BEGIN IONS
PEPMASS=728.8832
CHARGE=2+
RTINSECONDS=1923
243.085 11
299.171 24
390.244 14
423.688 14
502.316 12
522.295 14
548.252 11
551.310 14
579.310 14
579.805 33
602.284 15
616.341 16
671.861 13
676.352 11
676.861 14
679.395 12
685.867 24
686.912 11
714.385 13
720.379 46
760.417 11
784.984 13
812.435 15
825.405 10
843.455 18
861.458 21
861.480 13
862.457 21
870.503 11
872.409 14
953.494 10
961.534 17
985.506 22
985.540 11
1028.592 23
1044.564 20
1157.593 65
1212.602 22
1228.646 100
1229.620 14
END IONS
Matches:
1) NLAN[Ammonia-loss]TVTEEILEK (50%)
Ions assigned: 502.32 [y(4)] | 760.42 [y(6)] | 861.46 [y(7)] | 579.81 [y(10)^2] | 1229.62 [y(11)] | 671.86 [y(12)^2] | 299.17 [b(3)] | 843.46 [y(7)-H2O] | 1044.56 [y(9)-NH3] | 522.30 [y(9)-H2O^2] | 1212.60 [y(11)-NH3] | 720.38 [prec-NH3^2] | 862.46 [y(7) iso1]

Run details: The biological source of the sample is Mus musculus. Cell lysis, YBX1 immunoprecipitation, SDS-PAGE, in-gel reduction (DTT), alkylation (iodoacetamide) and trypsin digestion, peptide extraction with acetonitrile/formic acid; LC-MS/MS on Q Exactive HF. Conditions of this sample: material: bone marrow myeloma cells; treatment: immunoprecipitation with anti-YBX1 antibody; extract: YBX1 immunoprecipitate, in-gel trypsin digest. Digested with trypsin. The measurements used Q Exactive HF as the mass spectrometer and CID for fragmentation.